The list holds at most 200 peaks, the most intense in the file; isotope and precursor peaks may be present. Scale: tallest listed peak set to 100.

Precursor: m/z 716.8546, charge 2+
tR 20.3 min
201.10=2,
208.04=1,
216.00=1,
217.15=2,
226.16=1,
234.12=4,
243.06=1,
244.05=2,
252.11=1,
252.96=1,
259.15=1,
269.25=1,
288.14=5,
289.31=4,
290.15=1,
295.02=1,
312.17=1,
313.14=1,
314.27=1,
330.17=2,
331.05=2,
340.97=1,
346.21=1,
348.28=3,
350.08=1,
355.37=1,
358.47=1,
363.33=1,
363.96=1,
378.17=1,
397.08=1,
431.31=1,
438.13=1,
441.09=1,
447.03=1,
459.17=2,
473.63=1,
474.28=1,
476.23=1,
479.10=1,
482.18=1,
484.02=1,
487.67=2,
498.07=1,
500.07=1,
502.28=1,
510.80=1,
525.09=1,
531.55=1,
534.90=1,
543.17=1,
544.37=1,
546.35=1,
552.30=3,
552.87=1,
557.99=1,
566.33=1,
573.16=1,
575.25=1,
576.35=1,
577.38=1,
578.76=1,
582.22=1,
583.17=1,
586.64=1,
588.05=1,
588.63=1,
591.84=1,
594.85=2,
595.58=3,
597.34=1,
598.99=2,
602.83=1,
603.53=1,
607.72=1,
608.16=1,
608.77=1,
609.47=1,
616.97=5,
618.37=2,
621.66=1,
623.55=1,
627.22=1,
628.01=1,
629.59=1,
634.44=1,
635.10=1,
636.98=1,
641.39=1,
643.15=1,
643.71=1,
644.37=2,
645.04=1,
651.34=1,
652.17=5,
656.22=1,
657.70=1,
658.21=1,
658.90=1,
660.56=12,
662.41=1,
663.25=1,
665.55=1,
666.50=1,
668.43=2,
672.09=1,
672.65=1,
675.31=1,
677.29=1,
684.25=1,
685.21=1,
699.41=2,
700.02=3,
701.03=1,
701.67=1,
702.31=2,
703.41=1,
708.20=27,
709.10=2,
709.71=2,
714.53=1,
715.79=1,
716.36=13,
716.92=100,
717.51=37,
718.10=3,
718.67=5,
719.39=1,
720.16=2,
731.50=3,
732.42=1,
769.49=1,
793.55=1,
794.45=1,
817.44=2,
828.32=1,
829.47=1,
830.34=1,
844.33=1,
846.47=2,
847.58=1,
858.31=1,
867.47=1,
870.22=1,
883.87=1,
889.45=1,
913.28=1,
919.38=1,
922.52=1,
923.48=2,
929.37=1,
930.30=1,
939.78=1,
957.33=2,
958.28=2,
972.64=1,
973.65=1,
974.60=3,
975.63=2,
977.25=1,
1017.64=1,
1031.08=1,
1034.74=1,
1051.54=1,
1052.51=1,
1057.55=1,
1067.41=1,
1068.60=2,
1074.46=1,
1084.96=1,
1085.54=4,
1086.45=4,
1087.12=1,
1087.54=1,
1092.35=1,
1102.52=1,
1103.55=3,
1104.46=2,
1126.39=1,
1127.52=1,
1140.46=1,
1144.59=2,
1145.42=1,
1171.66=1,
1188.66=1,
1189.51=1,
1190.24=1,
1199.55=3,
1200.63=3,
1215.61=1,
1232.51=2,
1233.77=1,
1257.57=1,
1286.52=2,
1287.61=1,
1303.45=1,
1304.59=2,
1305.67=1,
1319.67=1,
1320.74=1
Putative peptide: LSEEQDRVQNSK
Match probability: 0.99
Formula: C57H97N19O24
Calculated mass: 1431.6954 Da
Share of listed intensity explained: 23%
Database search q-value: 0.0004
Ions assigned:
201.10,b2
217.15,y2-NH3
234.12,y2
312.17,b3-H2O
348.28,y3
476.23,y4
552.30,y9++
575.25,y5
616.97,y10++
660.56,y11++
702.31,b6
703.41,b6 M+1
708.20,p-H2O++
731.50,y6
732.42,y6 M+1
829.47,y7-NH3
846.47,y7
847.58,y7 M+1
858.31,b7
974.60,y8
975.63,y8 M+1
1085.54,b9
1103.55,y9
1104.46,y9 M+1
1199.55,b10
1215.61,y10-NH3
1286.52,b11
1287.61,b11 M+1
1319.67,y11
1320.74,y11 M+1

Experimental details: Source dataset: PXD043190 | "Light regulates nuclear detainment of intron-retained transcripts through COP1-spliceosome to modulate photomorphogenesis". The sample was obtained from Arabidopsis thaliana. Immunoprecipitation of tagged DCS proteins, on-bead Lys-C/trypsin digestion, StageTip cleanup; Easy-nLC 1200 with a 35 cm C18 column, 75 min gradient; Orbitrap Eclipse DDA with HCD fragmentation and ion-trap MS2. The sample: genotype: DCS6 overexpression (YFP tag); treatment: immunoprecipitation bait DCS6 (YFP tag). Enzyme: trypsin. Fragment ions were generated by HCD. MS2 resolution: low (0.5 m/z tolerance).